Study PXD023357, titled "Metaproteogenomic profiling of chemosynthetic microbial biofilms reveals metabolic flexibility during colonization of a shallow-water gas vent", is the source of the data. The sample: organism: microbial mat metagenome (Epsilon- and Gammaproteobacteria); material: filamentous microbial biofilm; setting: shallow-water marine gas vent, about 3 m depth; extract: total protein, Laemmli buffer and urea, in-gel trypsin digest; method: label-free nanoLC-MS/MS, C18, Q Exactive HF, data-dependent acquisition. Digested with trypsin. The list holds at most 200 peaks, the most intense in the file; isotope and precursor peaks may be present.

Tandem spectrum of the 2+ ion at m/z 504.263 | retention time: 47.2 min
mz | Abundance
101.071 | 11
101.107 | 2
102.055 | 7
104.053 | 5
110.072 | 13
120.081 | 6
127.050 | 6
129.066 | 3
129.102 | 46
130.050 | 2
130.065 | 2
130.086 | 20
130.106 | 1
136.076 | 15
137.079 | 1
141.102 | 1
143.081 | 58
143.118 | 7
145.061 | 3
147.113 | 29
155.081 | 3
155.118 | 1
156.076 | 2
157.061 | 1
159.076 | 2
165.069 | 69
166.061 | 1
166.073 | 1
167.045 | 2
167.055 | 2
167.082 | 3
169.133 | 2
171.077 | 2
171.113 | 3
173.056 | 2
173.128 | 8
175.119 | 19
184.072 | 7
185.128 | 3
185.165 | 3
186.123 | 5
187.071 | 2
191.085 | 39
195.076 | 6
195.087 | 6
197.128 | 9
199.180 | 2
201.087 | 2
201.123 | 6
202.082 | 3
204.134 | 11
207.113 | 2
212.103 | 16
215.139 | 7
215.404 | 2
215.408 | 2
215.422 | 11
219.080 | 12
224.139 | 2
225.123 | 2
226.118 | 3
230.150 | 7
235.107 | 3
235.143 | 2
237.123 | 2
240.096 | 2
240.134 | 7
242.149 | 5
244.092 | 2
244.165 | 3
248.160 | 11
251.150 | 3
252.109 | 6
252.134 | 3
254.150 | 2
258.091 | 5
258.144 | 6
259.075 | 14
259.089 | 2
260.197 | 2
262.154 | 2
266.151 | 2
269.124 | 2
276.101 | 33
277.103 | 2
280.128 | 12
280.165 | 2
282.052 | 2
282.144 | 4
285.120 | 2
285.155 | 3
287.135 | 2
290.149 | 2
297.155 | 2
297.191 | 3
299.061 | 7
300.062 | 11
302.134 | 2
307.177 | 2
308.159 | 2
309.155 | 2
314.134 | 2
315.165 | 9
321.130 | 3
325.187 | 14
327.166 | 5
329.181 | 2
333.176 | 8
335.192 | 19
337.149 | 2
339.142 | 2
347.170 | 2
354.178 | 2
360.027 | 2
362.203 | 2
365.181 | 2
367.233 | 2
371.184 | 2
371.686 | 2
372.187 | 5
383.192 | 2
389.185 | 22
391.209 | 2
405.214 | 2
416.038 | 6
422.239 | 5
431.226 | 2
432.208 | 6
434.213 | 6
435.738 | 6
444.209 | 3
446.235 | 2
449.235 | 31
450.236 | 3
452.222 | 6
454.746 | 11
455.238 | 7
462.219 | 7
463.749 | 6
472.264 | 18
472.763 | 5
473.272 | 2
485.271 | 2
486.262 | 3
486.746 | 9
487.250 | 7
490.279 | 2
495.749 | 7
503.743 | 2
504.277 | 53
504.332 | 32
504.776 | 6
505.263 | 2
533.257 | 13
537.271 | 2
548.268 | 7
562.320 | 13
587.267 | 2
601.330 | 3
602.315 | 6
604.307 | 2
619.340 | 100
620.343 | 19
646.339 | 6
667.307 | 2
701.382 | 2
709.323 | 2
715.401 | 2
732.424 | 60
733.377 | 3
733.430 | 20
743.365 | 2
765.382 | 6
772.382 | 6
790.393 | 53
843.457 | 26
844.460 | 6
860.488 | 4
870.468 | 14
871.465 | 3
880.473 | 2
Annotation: 101.071 -> Q immonium | 101.107 -> K immonium | 104.053 -> M immonium | 129.102 -> y1-H2O | 130.086 -> y1-NH3 | 147.113 -> y1 | 212.103 -> b2-CH4SO | 225.123 -> y4++ | 230.150 -> y2-H2O | 248.160 -> y2 | 258.091 -> b2-H2O | 259.075 -> b2-NH3 | 276.101 -> b2 | 277.103 -> b2 M+1 | 285.155 -> internal GIN | 297.155 -> internal INS-H2O | 315.165 -> internal INS | 325.187 -> b3-CH4SO | 335.192 -> y3 | 372.187 -> internal GINS | 389.185 -> b3 | 431.226 -> y4-H2O | 432.208 -> y4-NH3 | 449.235 -> y4 | 450.236 -> y4 M+1 | 472.264 -> precursor-CH4SO++ | 472.763 -> precursor-CH4SO++ M+1 | 495.749 -> precursor-NH3++ | 562.320 -> y5 | 601.330 -> y6-H2O | 602.315 -> y6-NH3 | 619.340 -> y6 | 620.343 -> y6 M+1 | 715.401 -> y7-NH3 | 732.424 -> y7 | 733.430 -> y7 M+1 | 843.457 -> y8-NH3 | 844.460 -> y8-NH3 M+1 | 860.488 -> y8
Proposed peptide: M(+15.99)QLGINSTK (prob. 0.99)
Theoretical neutral mass: 1006.5117 Da
Bonds covered: 8 of 8